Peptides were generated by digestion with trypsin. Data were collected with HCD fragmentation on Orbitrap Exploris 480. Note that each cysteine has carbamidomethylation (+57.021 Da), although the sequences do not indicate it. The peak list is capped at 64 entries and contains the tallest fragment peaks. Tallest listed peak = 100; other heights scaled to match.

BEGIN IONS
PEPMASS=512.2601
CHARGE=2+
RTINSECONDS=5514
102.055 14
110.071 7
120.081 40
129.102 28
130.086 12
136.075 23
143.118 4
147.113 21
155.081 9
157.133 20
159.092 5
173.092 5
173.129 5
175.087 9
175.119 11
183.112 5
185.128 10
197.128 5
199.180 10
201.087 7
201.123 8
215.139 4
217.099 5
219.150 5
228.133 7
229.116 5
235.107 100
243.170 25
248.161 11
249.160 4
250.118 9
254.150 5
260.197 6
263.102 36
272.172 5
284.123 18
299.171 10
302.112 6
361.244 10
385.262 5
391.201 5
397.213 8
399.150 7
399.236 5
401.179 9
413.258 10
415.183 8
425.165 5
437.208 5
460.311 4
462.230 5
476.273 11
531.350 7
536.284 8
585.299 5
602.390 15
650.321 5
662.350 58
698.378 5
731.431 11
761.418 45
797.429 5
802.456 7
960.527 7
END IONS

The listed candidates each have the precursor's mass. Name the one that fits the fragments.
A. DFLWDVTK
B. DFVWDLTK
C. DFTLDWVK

Choice B, DFVWDLTK. In terms of matched b and y ions, the counts are 4 for A, 7 for B and 3 for C.

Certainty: very strong
Fragment matches:
* 120.081 = immonium F
* 129.102 = y1-H2O
* 130.086 = y1-NH3
* 147.113 = y1
* 159.092 = immonium W
* 197.128 = internal LT-H2O
* 201.123 = internal DL-CO
* 215.139 = internal LT
* 229.116 = internal DL
* 235.107 = a2
* 248.161 = y2
* 263.102 = b2
* 302.112 = internal WD
* 361.244 = y3
* 401.179 = internal VWD
* 476.273 = y4
* 662.350 = y5
* 761.418 = y6
Another precursor seems to contribute: ALNYISAAEAASLIK (3+), giving b2 185.128, y2 260.197, b3 299.171, y4 460.311, y5 531.350, y6 602.390, y7 731.431